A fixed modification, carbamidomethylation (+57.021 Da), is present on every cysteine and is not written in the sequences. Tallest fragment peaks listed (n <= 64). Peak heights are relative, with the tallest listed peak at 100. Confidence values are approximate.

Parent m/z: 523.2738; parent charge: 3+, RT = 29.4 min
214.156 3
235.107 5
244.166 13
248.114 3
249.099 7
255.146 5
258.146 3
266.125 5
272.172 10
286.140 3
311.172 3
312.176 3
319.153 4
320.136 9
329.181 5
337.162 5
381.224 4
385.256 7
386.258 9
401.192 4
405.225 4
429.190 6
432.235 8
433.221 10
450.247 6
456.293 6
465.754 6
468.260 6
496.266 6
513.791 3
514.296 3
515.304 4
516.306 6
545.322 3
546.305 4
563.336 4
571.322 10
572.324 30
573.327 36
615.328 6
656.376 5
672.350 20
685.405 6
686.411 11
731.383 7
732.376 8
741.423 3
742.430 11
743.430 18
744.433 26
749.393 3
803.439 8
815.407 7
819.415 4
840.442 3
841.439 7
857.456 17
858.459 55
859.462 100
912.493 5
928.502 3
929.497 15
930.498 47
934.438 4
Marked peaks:
672.35: y6
244.17: y2
433.22: b4-NH3
320.14: b3-NH3
432.24: b4-H2O
732.38: b7-NH3
249.10: b2-NH3
731.38: b7-H2O
450.25: b4
468.26: y4
429.19: int. GFSH
615.33: y5
337.16: b3
266.13: b2
819.42: y7
934.44: y8
563.34: b5
319.15: b3-H2O
546.31: b5-NH3
381.22: y3
749.39: b7
545.32: b5-H2O
248.11: b2-H2O
First choice: QHALIADFGFSHPK
Probability: 0.99
Other contenders: n/a
Modifications: none; Formula: C73H106N20O19; Intensity explained: 22%; Measured neutral mass: 1566.800 Da; Stretches of unproven order: Q1-H2, P13-K14

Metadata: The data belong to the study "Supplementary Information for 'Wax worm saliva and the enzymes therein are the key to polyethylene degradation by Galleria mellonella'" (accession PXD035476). Sampled organism(s): Galleria mellonella. Sample details: material: saliva; time: larva; medium: beeswax. The peptides come from proteins digested with trypsin. Spectra were acquired on Q Exactive HF.